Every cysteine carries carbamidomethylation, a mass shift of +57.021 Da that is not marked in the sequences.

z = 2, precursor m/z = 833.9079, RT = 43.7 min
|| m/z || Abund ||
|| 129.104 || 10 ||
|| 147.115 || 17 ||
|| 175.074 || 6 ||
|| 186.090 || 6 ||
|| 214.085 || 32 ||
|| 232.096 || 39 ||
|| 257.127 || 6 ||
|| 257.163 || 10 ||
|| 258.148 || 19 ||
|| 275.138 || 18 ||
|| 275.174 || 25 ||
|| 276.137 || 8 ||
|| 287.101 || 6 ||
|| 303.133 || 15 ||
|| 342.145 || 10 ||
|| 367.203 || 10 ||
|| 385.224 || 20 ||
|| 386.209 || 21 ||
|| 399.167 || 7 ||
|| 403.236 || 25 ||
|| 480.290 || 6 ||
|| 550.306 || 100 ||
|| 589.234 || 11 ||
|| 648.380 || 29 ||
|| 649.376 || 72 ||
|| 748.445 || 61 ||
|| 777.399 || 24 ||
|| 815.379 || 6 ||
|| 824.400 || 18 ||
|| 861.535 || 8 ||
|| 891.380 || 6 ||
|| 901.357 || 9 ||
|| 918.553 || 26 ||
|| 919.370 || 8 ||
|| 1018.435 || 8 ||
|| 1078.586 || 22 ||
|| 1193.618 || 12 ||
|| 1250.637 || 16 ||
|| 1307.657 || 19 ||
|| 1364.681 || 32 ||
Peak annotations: 129.104 y1-H2O | 147.115 y1 | 175.074 b2 | 186.090 int(GAG) | 214.085 b3-H2O | 232.096 b3 | 257.127 int(QQ) | 257.163 y2-H2O | 258.148 y2-NH3 | 275.138 a4 | 275.174 y2 | 276.137 int(FQ) | 287.101 int(GGGD) | 303.133 b4 | 342.145 b5-H2O | 385.224 y3-H2O | 386.209 y3-NH3 | 399.167 b6-H2O | 403.236 y3 | 550.306 y4 | 589.234 b8 | 649.376 y5 | 748.445 y6 | 861.535 y7 | 891.380 a11 | 901.357 b11-H2O | 918.553 y8 | 919.370 b11 | 1018.435 b12 | 1078.586 y9 | 1193.618 y10 | 1250.637 y11 | 1307.657 y12 | 1364.681 y13
Likeliest peptide: SSGAGGGDCGIVVFQQK
Confidence: 0.99
Modifications: only the fixed ones; Molecular formula: C69H111N21O25S; Share of listed intensity explained: 88%; Neutral mass: 1665.801 Da; Order taken from the database: none

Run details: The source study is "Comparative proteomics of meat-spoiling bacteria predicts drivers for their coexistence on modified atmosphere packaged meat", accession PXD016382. Recorded for this sample: material: bacterial cells; medium: meat simulation medium; time: exponential growth phase. Enzyme: trypsin. Fragmentation was carried out by HCD, with Q Exactive HF-X as the instrument.